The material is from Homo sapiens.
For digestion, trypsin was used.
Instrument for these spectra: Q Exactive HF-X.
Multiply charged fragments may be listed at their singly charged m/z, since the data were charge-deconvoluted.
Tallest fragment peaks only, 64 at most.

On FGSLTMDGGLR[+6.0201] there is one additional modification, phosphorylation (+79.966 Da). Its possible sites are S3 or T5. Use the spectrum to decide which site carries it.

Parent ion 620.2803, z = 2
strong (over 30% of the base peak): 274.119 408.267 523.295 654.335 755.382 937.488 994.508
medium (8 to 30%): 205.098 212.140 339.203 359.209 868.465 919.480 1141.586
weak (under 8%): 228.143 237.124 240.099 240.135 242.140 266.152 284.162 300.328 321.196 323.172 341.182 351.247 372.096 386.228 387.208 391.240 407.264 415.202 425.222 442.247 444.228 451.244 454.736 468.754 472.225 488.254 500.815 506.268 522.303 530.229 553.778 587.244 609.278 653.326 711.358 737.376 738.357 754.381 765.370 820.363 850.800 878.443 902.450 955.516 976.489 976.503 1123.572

The site that agrees with b3 at 372.096, y7 at 755.382 and y8 at 868.465 is S3 and not T5. FGS[+79.9663]LTMDGGLR[+6.0201], with S3 as the site.

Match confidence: 99%
Identified fragments: 205.098 -> b2, 274.119 -> b3-H3PO4, 351.247 -> y3, 372.096 -> b3, 387.208 -> b4-H3PO4, 391.240 -> y4-NH3, 408.267 -> y4, 488.254 -> b5-H3PO4, 506.268 -> y5-NH3, 523.295 -> y5, 654.335 -> y6, 737.376 -> y7-H2O, 738.357 -> y7-NH3, 755.382 -> y7, 868.465 -> y8, 937.488 -> y9-H3PO4, 994.508 -> y10-H3PO4